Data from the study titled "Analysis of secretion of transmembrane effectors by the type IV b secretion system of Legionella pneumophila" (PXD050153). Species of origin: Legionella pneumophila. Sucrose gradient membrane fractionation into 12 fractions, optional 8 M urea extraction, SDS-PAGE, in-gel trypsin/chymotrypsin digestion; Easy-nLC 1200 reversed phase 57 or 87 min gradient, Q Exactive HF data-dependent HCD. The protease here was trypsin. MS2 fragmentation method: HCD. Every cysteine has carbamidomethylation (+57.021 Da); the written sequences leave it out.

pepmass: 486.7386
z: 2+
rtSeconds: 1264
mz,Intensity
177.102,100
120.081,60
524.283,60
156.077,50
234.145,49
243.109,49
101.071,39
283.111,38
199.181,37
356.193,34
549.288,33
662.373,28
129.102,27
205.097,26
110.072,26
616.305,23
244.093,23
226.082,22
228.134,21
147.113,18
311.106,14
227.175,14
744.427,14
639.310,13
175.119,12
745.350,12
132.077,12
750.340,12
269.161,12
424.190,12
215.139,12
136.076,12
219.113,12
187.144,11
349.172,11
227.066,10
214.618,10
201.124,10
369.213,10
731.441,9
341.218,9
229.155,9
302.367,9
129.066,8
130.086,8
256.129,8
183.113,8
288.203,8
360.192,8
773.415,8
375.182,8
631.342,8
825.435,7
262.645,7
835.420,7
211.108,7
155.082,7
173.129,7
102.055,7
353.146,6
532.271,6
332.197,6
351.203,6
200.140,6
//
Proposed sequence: M[+15.9949]YISLDSK
Certainty: 99%
Modified residues: oxidation on M1
Formula: C42H69N9O15S
Calculated monoisotopic mass: 971.4634 Da
Error: -0.8 ppm
Matched intensity: 23%
Backbone bonds with an ion: 6 of 7
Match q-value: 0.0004
Neutral mass: 971.463 Da
Peptide ends: one end was not made by the enzyme
Matched peaks:
- y2+, 234.145
- a2+, 283.111
- y5+, 549.288
- y6+, 662.373
- y1-H2O+, 129.102
- y1+, 147.113
- b2+, 311.106
- b3+, 424.190
- imm Y, 136.076
- y3+, 349.172
- y1-NH3+, 130.086
- b3-CH4SO+, 360.192
- y7+, 825.435